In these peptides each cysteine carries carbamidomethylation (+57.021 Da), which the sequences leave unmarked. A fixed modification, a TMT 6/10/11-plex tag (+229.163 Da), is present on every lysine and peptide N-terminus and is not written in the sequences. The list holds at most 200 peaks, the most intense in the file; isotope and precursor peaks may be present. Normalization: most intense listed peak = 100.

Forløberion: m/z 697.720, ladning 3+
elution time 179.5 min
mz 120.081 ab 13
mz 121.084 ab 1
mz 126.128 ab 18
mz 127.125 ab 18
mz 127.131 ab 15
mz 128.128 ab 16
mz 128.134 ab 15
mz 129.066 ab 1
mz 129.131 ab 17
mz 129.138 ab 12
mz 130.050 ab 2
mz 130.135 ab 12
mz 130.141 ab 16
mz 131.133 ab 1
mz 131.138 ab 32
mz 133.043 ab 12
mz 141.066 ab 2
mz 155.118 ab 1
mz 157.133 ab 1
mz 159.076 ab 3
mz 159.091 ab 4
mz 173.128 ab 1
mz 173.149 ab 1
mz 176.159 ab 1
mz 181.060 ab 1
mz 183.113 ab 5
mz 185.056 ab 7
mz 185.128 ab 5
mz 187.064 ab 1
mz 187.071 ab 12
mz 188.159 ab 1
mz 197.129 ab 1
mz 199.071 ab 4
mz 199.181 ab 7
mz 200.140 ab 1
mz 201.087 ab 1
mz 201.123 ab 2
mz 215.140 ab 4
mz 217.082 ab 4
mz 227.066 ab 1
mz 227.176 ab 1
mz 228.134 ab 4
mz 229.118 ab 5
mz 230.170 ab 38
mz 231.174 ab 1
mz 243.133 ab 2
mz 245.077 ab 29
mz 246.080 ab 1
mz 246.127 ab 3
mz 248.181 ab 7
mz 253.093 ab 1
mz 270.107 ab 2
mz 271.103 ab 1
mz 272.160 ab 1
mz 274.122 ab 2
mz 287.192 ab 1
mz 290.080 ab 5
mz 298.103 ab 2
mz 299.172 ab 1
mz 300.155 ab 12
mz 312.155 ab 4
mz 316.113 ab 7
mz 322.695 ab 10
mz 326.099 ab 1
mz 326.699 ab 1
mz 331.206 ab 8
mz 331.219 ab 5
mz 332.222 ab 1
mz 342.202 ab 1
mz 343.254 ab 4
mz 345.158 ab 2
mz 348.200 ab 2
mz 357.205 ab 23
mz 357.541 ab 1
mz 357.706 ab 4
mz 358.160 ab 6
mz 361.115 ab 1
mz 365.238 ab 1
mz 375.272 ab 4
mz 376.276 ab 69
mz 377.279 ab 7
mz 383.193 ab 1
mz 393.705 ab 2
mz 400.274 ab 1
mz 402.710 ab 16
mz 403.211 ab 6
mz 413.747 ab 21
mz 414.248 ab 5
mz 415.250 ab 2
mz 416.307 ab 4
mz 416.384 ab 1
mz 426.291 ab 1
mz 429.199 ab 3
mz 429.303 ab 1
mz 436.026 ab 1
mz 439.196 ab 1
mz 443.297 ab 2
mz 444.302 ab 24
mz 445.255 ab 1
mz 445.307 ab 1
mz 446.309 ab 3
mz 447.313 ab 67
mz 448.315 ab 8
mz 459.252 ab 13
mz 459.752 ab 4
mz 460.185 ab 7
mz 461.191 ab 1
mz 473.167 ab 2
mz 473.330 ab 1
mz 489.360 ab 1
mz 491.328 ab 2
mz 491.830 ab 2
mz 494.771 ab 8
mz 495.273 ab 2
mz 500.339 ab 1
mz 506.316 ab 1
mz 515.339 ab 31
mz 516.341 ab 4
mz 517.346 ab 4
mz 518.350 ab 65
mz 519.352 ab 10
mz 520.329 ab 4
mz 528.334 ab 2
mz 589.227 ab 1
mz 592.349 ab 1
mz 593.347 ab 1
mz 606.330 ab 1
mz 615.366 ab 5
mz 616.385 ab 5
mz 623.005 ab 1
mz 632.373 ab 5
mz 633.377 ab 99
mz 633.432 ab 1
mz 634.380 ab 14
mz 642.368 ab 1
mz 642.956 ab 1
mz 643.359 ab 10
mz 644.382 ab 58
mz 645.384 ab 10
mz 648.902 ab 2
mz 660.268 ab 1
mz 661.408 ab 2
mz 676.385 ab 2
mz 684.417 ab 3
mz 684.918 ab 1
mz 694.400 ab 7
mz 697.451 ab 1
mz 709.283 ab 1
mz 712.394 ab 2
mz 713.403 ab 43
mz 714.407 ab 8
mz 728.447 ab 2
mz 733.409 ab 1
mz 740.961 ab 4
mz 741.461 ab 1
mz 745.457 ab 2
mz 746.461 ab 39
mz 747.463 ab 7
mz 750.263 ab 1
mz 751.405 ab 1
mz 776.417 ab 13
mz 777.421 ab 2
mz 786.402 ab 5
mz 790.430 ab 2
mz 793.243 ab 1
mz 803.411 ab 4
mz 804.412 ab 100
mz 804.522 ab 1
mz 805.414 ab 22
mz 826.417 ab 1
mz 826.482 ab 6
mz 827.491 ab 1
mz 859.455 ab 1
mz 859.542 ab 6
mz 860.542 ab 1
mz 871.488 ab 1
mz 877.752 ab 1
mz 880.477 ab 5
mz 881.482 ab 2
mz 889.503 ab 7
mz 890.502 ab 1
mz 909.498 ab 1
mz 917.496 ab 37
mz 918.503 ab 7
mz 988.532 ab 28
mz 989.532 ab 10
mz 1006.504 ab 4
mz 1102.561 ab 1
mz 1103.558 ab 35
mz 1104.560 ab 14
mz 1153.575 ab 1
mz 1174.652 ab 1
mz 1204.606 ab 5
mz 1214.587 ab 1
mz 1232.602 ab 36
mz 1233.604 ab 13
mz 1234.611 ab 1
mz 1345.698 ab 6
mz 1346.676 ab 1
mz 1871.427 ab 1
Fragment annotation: 376.276 (y1); 447.313 (y2); 518.350 (y3); 633.377 (y4); 746.461 (y5); 859.542 (y6); 1174.652 (y9); 331.219 (b1); 444.302 (b2); 515.339 (b3); 644.382 (b4); 804.412 (b5); 917.496 (b6); 988.532 (b7); 1103.558 (b8); 1232.602 (b9); 1345.698 (b10); 429.303 (y2-H2O); 500.339 (y3-H2O); 615.366 (y4-H2O); 426.291 (b2-H2O); 786.402 (b5-H2O); 1214.587 (b9-H2O); 416.307 (a2); 616.385 (a4); 776.417 (a5); 889.503 (a6); 1204.606 (a9); 157.133 (internal IA-CO); 159.076 (internal AD-CO); 185.128 (internal IA); 187.071 (internal AD); 199.181 (internal LI-CO); 201.087 (internal AE); 201.123 (internal IN[Deamidated]-CO); 215.140 (internal EL-CO); 217.082 (internal DE-CO); 227.066 (internal DE-H2O); 227.176 (internal LI); 229.118 (internal IN[Deamidated]); 243.133 (internal EL); 245.077 (internal DE); 246.127 (internal CL-CO); 274.122 (internal CL); 290.080 (internal EC); 298.103 (internal ADE-H2O); 300.155 (internal LAD); 316.113 (internal ADE); 342.202 (internal LIN[Deamidated]); 345.158 (internal CLA); 358.160 (internal DEL); 361.115 (internal AEC); 429.199 (internal LADE); 460.185 (internal CLAD); 133.043 (C(cam) immonium); 230.170 (whole tag); 126.128 (tag reporter); 127.125 (tag reporter); 127.131 (tag reporter); 128.128 (tag reporter); 128.134 (tag reporter); 129.131 (tag reporter); 129.138 (tag reporter); 130.135 (tag reporter); 130.141 (tag reporter); 131.133 (tag reporter); 131.138 (tag reporter); 231.174 (whole tag isotope); 246.080 (internal DE isotope); 332.222 (b1 isotope); 377.279 (y1 isotope); 445.307 (b2 isotope); 448.315 (y2 isotope); 461.191 (internal CLAD isotope); 516.341 (b3 isotope); 519.352 (y3 isotope); 634.380 (y4 isotope); 645.384 (b4 isotope); 747.463 (y5 isotope); 777.421 (a5 isotope); 805.414 (b5 isotope); 860.542 (y6 isotope); 890.502 (a6 isotope); 918.503 (b6 isotope); 989.532 (b7 isotope); 1104.560 (b8 isotope); 1233.604 (b9 isotope); 1234.611 (b9 2nd isotope)
ID: TIAECLADELIN[Deamidated]AAK
Reliability: 0.99
PTMs: deamidation on N12
Elemental formula: C85[13C]8H157N19[15N]2O30S
Explained intensity: 77%
Bond coverage: 14 of 14
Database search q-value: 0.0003
Protein match: Small ribosomal subunit protein uS7 (RPS5, P46782)
Position in protein: 168-182
Organism: Homo sapiens
Observed mass: 2090.138 Da
Order not fixed by the main ion series: none

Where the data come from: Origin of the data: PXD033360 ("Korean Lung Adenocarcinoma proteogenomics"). Source species: Homo sapiens. Sample details: material: lung tissue; clinical group: never-smoker lung adenocarcinoma without EGFR or ALK alteration; extract: tryptic peptides, high-pH reversed-phase fraction, global proteome; fraction: 11. Peptides were produced with trypsin as the protease. Measured on Q Exactive (HCD).